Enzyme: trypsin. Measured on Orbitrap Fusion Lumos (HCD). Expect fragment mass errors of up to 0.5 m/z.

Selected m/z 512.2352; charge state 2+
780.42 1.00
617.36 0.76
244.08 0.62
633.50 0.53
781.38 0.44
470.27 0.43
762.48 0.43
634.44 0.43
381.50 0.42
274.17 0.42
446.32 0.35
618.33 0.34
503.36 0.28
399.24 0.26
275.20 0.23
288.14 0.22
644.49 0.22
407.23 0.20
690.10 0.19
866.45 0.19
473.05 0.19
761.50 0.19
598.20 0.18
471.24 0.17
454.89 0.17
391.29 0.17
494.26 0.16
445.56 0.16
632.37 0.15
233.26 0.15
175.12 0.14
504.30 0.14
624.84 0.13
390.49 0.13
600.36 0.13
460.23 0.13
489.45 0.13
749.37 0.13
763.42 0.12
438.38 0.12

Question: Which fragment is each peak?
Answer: {"175.12": "y1 +R", "399.24": "y3 +HS", "470.27": "y4 +A", "617.36": "y5 +F", "780.42": "y6 +Y", "454.89": "y7 2+ +Q", "244.08": "b2 +DQ", "407.23": "b3 +Y", "762.48": "b6 +FAH", "600.36": "y5-NH3", "503.36": "precursor-H2O 2+", "471.24": "y4 13C", "618.33": "y5 13C", "781.38": "y6 13C"}

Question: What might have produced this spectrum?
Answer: DQYFAHSR, almost certain

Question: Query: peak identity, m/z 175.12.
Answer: The ion at m/z 175.12 is y1, corresponding to the last residue (R), charge 1+.

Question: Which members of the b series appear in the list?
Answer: b2, b3 and b6.

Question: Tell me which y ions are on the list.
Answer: y1, y3, y4, y5, y6 and y7.

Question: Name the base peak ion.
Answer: That's y6 at m/z 780.42, in other words the last 6 residues (YFAHSR), charge 1+.